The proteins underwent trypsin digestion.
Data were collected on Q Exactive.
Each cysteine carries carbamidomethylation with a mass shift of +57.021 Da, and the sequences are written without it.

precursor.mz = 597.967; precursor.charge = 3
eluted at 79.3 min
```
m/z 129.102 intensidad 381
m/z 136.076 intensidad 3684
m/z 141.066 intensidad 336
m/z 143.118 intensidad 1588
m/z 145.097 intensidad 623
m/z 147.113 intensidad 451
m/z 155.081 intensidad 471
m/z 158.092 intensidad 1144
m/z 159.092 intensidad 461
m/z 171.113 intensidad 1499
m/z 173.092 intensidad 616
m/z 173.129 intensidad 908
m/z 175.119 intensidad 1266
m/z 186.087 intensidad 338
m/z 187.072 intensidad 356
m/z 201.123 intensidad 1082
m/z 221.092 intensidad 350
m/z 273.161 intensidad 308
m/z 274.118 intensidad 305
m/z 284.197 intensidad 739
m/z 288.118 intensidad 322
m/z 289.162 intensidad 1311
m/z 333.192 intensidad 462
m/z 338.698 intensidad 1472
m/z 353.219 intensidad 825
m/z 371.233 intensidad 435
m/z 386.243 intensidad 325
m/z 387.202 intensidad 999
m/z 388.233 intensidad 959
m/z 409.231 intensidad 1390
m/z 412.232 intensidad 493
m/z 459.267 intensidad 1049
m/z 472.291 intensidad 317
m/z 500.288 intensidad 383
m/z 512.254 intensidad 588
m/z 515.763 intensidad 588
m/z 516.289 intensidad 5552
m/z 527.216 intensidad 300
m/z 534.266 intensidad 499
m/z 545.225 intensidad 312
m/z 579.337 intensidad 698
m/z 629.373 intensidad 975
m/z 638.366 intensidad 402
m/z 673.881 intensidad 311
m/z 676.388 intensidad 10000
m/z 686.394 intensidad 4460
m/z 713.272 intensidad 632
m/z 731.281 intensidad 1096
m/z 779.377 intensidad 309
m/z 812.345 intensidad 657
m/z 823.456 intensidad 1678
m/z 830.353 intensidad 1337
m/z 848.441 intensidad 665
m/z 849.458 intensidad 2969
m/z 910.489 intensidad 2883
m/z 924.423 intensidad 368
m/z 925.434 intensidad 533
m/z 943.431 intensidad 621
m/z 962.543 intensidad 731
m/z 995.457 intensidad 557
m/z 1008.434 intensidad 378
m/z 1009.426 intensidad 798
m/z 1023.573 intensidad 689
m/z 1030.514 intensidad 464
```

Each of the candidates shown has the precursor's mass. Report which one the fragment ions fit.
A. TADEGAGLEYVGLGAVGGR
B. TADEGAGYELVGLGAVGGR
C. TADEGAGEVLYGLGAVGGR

The answer is C, TADEGAGEVLYGLGAVGGR.

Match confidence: 0.99
Ions assigned: 175.12 = y1; 289.16 = y3; 388.23 = y4; 459.27 = y5; 516.29 = y6; 629.37 = y7; 686.39 = y8; 849.46 = y9; 962.54 = y10; 173.09 = b2; 288.12 = b3; 545.23 = b6; 731.28 = b8; 830.35 = b9; 943.43 = b10; 158.09 = y1-17; 155.08 = b2-18; 713.27 = b8-18; 812.35 = b9-18; 925.43 = b10-18; 145.10 = a2; 186.09 = int GAG; 187.07 = int AD; 221.09 = int YG; 136.08 = Y immonium
Apparently also in the isolation window: GLLSFPGLPHR, charge 2, m/z 597.34; its peaks: 171.11 = b2; 284.20 = b3; 409.23 = y3; 579.34 = y5; 676.39 = y6; 823.46 = y7; 910.49 = y8; 1023.57 = y9